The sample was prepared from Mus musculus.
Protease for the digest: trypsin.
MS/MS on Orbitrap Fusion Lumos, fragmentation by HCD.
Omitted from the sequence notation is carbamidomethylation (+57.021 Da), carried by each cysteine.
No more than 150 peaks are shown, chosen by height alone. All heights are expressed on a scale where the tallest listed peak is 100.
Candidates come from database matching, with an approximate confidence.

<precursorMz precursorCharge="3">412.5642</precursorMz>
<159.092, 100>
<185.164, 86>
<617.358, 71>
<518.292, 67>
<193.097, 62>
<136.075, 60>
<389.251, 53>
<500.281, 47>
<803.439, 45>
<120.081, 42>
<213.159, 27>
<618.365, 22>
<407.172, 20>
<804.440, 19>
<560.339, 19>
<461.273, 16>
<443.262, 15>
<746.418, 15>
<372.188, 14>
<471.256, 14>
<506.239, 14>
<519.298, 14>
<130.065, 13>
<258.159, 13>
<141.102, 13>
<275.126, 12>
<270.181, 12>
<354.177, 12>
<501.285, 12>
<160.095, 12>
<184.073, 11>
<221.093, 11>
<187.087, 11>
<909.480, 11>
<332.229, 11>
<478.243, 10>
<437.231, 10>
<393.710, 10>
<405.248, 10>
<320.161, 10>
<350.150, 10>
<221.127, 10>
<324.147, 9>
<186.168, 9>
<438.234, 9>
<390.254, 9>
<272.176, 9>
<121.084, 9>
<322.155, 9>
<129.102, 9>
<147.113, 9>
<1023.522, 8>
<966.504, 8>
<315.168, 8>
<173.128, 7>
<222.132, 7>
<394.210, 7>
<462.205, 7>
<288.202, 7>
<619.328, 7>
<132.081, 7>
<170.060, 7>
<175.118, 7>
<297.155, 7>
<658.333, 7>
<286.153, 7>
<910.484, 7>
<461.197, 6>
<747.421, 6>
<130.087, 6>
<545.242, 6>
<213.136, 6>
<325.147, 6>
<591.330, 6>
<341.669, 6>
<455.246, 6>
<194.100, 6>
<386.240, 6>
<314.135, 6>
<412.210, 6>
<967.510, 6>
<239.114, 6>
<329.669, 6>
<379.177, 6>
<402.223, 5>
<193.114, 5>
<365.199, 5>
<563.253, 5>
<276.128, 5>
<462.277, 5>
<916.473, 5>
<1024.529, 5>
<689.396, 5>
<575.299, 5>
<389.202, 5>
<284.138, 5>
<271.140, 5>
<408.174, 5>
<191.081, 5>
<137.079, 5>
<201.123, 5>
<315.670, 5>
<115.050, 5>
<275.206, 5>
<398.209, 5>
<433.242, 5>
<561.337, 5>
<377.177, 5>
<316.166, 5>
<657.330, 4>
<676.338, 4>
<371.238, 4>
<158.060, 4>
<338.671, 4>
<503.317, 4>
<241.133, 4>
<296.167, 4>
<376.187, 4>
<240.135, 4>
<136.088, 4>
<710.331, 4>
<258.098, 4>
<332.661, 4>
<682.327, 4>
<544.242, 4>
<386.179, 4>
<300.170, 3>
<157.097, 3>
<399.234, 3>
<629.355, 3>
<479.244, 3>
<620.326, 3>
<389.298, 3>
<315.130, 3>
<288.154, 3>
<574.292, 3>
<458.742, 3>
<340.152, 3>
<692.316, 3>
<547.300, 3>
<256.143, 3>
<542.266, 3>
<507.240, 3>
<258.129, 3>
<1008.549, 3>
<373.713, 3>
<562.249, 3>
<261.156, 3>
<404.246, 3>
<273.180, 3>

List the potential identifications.
* IVGYWVEK(gg)K, probability 99%

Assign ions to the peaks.
147.113 y1+, 389.251 y2+, 518.292 y3+, 617.358 y4+, 803.439 y5+, 402.223 y5++, 966.504 y6+, 1023.522 y7+, 213.159 b2+, 270.181 b3+, 433.242 b4+, 619.328 b5+, 129.102 y1-H2O+, 130.087 y1-NH3+, 371.238 y2-H2O+, 500.281 y3-H2O+, 393.710 y5-NH3++, 185.164 a2+, 405.248 a4+, 591.330 a5+, 157.097 int VG, 193.097 int GY-CO, 221.093 int GY, 258.159 int WV-CO, 286.153 int WV, 320.161 int VGY, 322.155 int YW-CO, 350.150 int YW, 354.177 int EK(gg)-H2O, 372.188 int EK(gg), 407.172 int GYW, 471.256 int VEK(gg), 506.239 int VGYW, 657.330 int WVEK(gg), 136.075 Y immonium, 159.092 W immonium, 137.079 Y immonium isotope, 160.095 W immonium isotope, 186.168 a2+ isotope, 194.100 int GY-CO isotope, 390.254 y2+ isotope, 394.210 y5-NH3++ isotope, 408.174 int GYW isotope, 501.285 y3-H2O+ isotope, 507.240 int VGYW isotope, 519.298 y3+ isotope, 618.365 y4+ isotope, 620.326 b5+ isotope, 804.440 y5+ isotope, 967.510 y6+ isotope, 1024.529 y7+ isotope

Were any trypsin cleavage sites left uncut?
The peptide contains none.

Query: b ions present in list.
b2, b3, b4 and b5.

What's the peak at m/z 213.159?
That's b2+ at m/z 213.159, in other words the first 2 residues (IV), charge 1+.

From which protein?
Titin (Ttn, A2ASS6), residues 30661 to 30669.